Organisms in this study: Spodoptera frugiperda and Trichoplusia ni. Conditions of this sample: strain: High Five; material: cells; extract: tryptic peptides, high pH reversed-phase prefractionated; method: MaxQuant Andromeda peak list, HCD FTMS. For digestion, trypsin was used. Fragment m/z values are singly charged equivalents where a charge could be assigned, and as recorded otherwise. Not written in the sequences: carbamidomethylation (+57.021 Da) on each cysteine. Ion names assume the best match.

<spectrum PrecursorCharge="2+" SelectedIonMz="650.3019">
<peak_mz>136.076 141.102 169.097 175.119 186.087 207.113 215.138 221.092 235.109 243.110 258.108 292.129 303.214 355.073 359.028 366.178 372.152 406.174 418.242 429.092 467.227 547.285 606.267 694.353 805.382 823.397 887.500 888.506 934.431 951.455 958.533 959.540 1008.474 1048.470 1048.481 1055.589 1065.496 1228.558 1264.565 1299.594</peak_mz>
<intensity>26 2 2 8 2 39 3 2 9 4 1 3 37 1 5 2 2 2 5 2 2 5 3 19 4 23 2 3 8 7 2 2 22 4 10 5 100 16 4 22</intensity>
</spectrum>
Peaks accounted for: 1065.496 y9; 207.113 a2; 303.214 y2; 136.076 immonium Y; 823.397 y6; 1299.594 precursor; 1008.474 y8; 694.353 y5; 1228.558 y10; 235.109 b2; 175.119 y1; 934.431 y7-NH3; 951.455 y7; 547.285 y4; 418.242 y3; 1048.470 y9-NH3; 805.382 y6-H2O; 243.110 internal-GGQ; 292.129 b3; 606.267 y10-NH3++; 186.087 internal-GQ; 467.227 y7-H2O++; 372.152 internal-GGQE; 406.174 internal-YGGQ; 221.092 internal-YG; 258.108 internal-QE
Peptide call: AYGGQEFEDKR
Posterior probability: 99%
Mods: none
Chemical formula: C56H82N16O20
Monoisotopic mass: 1298.5891 Da
Error: +0.1 ppm
Explained intensity: 89%
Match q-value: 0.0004
Protein: glutathione transferase (LOC113497263, A0A7E5VWQ0)
Precursor neutral mass: 1298.589 Da
Termini: one end was not made by the enzyme
Stretches of unproven order: none